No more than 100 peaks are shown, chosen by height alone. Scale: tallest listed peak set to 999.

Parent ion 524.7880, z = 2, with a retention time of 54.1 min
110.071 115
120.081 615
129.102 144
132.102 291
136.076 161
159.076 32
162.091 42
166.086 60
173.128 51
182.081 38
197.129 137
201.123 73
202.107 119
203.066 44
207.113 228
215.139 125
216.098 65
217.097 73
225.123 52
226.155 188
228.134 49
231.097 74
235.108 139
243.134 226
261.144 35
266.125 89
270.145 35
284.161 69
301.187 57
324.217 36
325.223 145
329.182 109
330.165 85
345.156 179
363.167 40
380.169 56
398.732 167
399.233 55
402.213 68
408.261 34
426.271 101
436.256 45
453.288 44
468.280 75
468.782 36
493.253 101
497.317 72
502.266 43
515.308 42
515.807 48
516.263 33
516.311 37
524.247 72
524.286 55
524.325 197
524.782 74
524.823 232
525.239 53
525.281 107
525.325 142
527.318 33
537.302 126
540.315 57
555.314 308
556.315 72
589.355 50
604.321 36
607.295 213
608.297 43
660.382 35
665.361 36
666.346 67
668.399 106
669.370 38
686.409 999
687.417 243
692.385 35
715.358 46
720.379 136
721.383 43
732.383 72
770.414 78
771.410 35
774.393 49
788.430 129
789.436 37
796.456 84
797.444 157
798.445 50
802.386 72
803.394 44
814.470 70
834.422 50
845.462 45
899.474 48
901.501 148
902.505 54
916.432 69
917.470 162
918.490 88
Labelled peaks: 132.10 -> y1 | 261.14 -> y2 | 589.36 -> y5 | 686.41 -> y6 | 814.47 -> y7 | 901.50 -> y8 | 235.11 -> b2 | 363.17 -> b3 | 788.43 -> b7 | 917.47 -> b8 | 243.13 -> y2-H2O | 668.40 -> y6-H2O | 796.46 -> y7-H2O | 797.44 -> y7-NH3 | 398.73 -> y7-H2O++ | 217.10 -> b2-H2O | 345.16 -> b3-H2O | 669.37 -> b6-H2O | 770.41 -> b7-H2O | 207.11 -> a2 | 173.13 -> VT-CO internal | 201.12 -> VT internal | 216.10 -> SQ internal | 226.16 -> PK internal | 231.10 -> TE internal | 325.22 -> PKV internal | 330.17 -> VTE internal | 426.27 -> PKVT internal | 555.31 -> PKVTE internal | 120.08 -> imm. F | 399.23 -> y7-H2O++ isotope | 556.32 -> PKVTE internal isotope | 687.42 -> y6 isotope | 789.44 -> b7 isotope | 798.45 -> y7-NH3 isotope | 902.51 -> y8 isotope
Ranked matches:
* FSQPKVTEL (99%)
Mods: none | Elemental formula: C48H77N11O15 | Precursor mass error: +1.3 ppm | Intensity explained: 55% | Protein match: Three-prime repair exonuclease 1 (TREX1, Q9NSU2) | Species: Homo sapiens | Precursor neutral mass: 1047.561 Da

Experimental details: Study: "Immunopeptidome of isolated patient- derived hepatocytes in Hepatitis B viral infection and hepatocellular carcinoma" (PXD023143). Species of origin: Homo sapiens. Sample details: extract: HLA-I bound peptides (immunoprecipitation). Enzyme field: none; sample not digested. Mass spectrometer Orbitrap Fusion Lumos, fragmentation HCD.